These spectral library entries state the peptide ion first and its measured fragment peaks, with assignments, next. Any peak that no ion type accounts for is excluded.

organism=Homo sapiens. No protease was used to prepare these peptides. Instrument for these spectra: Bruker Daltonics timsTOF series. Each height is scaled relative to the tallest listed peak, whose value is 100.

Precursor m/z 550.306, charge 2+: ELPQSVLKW
242.181(2%) = internal LK
333.185(5%) = y_2
412.214(9%) = internal PQSV
446.273(5%) = y_3
450.230(1%) = b_4-H2O
525.301(16%) = internal PQSVL
537.262(3%) = b_5-H2O
545.342(2%) = y_4
614.360(1%) = y_5-H2O
632.374(15%) = y_5
653.395(15%) = internal PQSVLK
742.422(2%) = y_6-H2O
743.405(11%) = y_6-NH3
760.430(12%) = y_6
840.453(10%) = y_7-NH3
857.481(100%) = y_7
970.567(4%) = y_8
Probability correct: 99%

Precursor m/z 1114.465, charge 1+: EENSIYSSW
364.178(26%) = internal SIY
373.129(6%) = b_3
442.152(39%) = b_4-H2O
460.161(30%) = b_4
524.210(15%) = y_4-H2O
542.217(25%) = y_4
545.254(71%) = a_5
555.239(100%) = b_5-H2O
573.253(18%) = b_5
718.296(41%) = b_6-H2O
736.309(58%) = b_6
805.341(12%) = b_7-H2O
823.343(28%) = b_7
893.356(17%) = b_8-NH3
1097.449(17%) = p-NH3
Probability correct: 99%

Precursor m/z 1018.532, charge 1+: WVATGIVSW
258.153(10%) = a_2
286.147(8%) = b_2
292.125(9%) = y_2
343.193(17%) = internal ATGI
371.218(16%) = internal TGIV
458.228(23%) = b_4
486.257(7%) = y_4-H2O
497.258(32%) = b_5-H2O
515.256(35%) = b_5
600.345(63%) = a_6
610.321(20%) = b_6-H2O
628.341(100%) = b_6
662.350(11%) = y_6
699.419(20%) = a_7
709.398(41%) = b_7-H2O
715.369(23%) = y_7-H2O
727.404(70%) = b_7
733.375(30%) = y_7
796.427(16%) = b_8-H2O
814.436(26%) = b_8
815.450(10%) = b_8 M+1
Probability correct: 99%

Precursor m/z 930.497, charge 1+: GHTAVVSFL
296.131(7%) = b_3
349.160(10%) = b_4-H2O
366.193(7%) = y_3
367.169(20%) = b_4
438.241(20%) = a_5
448.219(11%) = b_5-H2O
466.234(100%) = b_5
537.302(10%) = a_6
547.295(27%) = b_6-H2O
565.302(57%) = b_6
624.339(6%) = a_7
634.326(53%) = b_7-H2O
652.338(45%) = b_7
781.397(32%) = b_8-H2O
799.406(32%) = b_8
873.493(6%) = y_8
912.497(11%) = p-H2O
913.478(30%) = p-NH3
Probability correct: 99%

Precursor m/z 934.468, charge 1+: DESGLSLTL
332.112(13%) = b_3
371.115(36%) = b_4-H2O
389.124(36%) = b_4
474.216(26%) = a_5
484.201(17%) = b_5-H2O
502.212(33%) = b_5
589.261(100%) = b_6
684.321(29%) = b_7-H2O
702.356(66%) = b_7
785.363(19%) = b_8-H2O
803.372(19%) = b_8
917.475(45%) = p-NH3
Probability correct: 99%